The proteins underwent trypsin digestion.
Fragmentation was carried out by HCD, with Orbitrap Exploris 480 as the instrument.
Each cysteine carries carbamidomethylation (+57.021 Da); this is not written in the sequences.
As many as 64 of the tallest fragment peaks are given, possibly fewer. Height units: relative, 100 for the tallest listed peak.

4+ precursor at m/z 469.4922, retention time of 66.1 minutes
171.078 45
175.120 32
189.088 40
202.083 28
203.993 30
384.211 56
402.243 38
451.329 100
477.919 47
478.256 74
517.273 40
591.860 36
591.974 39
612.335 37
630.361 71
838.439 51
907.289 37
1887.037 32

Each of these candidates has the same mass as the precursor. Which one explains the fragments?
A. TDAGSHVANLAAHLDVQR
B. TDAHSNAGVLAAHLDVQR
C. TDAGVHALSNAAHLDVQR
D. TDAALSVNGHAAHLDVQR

TDAGVHALSNAAHLDVQR, candidate C.

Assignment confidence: very high
Peak assignments: y1 at 175.120, a2 at 189.088, internal-SN at 202.083, y6++ at 384.211, y3 at 402.243, y13+++ at 477.919, y13+++ iso1 at 478.256, y4 at 517.273, y17+++ at 591.974, y11++ at 612.335, y5 at 630.361, y7 at 838.439